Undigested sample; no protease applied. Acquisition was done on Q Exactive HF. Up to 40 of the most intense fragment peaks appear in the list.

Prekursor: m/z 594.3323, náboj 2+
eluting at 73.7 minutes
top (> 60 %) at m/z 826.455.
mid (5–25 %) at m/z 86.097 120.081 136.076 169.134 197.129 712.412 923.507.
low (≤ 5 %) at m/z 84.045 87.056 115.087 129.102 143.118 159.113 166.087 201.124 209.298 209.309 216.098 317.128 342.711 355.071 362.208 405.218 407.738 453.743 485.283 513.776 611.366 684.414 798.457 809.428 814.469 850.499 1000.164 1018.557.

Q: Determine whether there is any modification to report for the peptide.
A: Modifications to report: none.

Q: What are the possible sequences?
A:
- SQIRNLNPVF, probability 0.99

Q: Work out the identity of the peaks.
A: {"84.045": "imm Q-NH3", "86.097": "imm L/I", "87.056": "imm N", "120.081": "imm F", "166.087": "y(1)", "169.134": "internal PV-CO", "197.129": "internal PV", "216.098": "b(2)", "362.208": "y(3)", "405.218": "b(7)-NH3^2+", "453.743": "b(8)-NH3^2+", "485.283": "b(4)", "684.414": "a(6)", "712.412": "b(6)", "798.457": "a(7)", "809.428": "b(7)-NH3", "826.455": "b(7)", "923.507": "b(8)"}